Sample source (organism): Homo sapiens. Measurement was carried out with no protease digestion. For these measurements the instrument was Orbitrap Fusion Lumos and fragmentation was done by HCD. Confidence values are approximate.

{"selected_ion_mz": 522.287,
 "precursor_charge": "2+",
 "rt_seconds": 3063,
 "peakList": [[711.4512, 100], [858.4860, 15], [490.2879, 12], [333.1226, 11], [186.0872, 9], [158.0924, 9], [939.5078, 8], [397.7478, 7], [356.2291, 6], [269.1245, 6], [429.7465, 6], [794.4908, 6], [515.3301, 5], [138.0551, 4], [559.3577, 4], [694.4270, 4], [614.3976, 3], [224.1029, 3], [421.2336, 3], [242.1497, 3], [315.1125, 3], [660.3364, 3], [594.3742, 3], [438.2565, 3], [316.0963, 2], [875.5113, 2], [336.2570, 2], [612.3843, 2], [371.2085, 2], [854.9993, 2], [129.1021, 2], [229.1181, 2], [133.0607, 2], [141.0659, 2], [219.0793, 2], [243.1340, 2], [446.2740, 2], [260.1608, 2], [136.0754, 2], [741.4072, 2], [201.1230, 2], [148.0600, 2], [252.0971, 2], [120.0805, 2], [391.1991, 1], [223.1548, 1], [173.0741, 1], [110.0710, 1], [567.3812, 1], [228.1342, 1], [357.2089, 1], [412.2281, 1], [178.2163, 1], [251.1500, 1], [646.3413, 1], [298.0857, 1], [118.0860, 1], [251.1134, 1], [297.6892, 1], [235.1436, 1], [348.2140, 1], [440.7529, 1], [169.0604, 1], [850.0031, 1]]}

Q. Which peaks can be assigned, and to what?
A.
mz,ion
118.0860,y1 +V
515.3301,y4 +RLQ
614.3976,y5 +V
711.4512,y6 +P
356.2291,y6++
858.4860,y7 +M[Oxidation]
429.7465,y7++
186.0872,b2 +NA
333.1226,b3 +M[Oxidation]
228.1342,y2-H2O
229.1181,y2-NH3
694.4270,y6-NH3
794.4908,y7-CH4SO
397.7478,y7-CH4SO++
421.2336,y7-NH3++
169.0604,b2-NH3
269.1245,b3-CH4SO
315.1125,b3-H2O
316.0963,b3-NH3
158.0924,a2
490.2879,p-CH4SO++
219.0793,internal AM[Oxidation]
242.1497,internal LQ
594.3742,internal PVRLQ

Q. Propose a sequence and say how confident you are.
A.
1. NAM[Oxidation]PVRLQV (99%)

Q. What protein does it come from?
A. Carbohydrate sulfotransferase 15 (CHST15, Q7LFX5), residues 446 to 454.

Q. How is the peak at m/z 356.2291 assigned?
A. The signal at m/z 356.2291 corresponds to y6++, namely the last 6 residues (PVRLQV), charge 2+.

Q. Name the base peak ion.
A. The ion observed at m/z 711.4512 is y6. It represents the last 6 residues (PVRLQV), charge 1+.

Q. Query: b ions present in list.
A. b2 and b3.